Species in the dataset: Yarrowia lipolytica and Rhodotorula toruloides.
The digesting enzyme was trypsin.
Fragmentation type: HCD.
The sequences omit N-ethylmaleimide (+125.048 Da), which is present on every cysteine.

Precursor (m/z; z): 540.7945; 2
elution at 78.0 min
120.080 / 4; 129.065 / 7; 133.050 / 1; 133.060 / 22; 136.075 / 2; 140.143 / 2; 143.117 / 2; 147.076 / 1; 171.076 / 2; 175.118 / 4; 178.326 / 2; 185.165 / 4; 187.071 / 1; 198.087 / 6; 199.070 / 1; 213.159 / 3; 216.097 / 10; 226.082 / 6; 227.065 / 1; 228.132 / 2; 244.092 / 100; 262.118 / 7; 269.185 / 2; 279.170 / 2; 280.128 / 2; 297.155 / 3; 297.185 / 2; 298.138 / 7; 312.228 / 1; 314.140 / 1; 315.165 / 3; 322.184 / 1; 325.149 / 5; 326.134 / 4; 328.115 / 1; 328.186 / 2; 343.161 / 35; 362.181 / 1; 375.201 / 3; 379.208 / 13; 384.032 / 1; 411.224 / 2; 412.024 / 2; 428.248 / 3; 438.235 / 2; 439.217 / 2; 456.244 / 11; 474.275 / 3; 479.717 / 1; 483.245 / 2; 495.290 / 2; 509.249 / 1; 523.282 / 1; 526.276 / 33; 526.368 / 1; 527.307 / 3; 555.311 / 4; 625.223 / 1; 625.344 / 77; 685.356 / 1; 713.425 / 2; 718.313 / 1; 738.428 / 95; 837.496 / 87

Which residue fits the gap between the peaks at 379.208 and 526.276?
Gap: 147.068 | Match: phenylalanine (F) | Residue mass: 147.068

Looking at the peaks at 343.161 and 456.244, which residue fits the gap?
For a gap of 113.083, the match is leucine or isoleucine (L/I), with residue mass 113.084.

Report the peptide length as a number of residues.
Its length is 9 residues.

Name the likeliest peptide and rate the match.
DQVIVFGFR (near certain, 99%)

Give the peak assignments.
120.080: F immonium
175.118: y1
185.165: internal-VI-28
213.159: internal-VI
216.097: a2
226.082: b2-18
227.065: b2-17
228.132: internal-QV
244.092: b2
312.228: internal-VIV
315.165: a3
322.184: y2
325.149: b3-18
326.134: b3-17
343.161: b3
362.181: y3-17
379.208: y3
428.248: a4
438.235: b4-18
439.217: b4-17
456.244: b4
509.249: y4-17
526.276: y4
555.311: b5
625.344: y5
685.356: b6-17
738.428: y6
837.496: y7

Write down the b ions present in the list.
b2, b3, b4 and b5.

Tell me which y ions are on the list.
y1, y2, y3, y4, y5, y6 and y7.

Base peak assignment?
That's b2 at m/z 244.092, in other words the first 2 residues (DQ), charge 1+.

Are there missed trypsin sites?
It has none.